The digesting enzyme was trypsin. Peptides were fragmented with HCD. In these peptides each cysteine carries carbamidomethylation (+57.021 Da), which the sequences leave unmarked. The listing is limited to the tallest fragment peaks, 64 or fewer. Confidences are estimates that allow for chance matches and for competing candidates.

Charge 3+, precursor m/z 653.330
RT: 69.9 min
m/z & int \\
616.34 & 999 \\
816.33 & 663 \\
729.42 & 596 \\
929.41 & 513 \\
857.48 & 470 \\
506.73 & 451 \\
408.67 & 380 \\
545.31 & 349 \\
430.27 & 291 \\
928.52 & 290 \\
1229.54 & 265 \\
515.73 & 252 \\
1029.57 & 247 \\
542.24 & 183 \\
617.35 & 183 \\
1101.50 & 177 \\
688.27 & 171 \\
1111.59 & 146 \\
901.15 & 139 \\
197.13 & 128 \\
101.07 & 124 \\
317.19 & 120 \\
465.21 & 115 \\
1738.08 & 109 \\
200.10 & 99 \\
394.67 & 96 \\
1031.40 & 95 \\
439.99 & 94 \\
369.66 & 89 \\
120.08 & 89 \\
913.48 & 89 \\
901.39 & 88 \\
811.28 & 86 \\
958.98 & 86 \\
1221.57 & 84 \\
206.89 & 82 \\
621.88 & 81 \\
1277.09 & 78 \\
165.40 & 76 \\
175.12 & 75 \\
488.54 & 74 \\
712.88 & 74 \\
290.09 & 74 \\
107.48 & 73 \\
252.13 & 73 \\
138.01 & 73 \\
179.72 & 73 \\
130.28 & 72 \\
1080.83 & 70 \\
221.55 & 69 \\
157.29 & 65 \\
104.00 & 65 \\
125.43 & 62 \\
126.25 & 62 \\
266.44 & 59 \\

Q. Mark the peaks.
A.
m/z 317.19: y3 +AAR
m/z 430.27: y4 +L
m/z 545.31: y5 +D
m/z 616.34: y6 +A
m/z 729.42: y7 +L
m/z 857.48: y8 +Q
m/z 928.52: y9 +A
m/z 1029.57: y10 +T
m/z 688.27: b5
m/z 816.33: b6 +Q
m/z 408.67: b6^2
m/z 929.41: b7 +L
m/z 465.21: b7^2
m/z 515.73: b8^2 +T
m/z 1101.50: b9 +A
m/z 1229.54: b10 +Q
m/z 506.73: b8-18^2
m/z 542.24: b9-18^2
m/z 200.10: int(AQ)
m/z 101.07: imm Q

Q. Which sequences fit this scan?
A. [Acetyl]-CDRVDQLTAQLADLAAR (prob. 99%)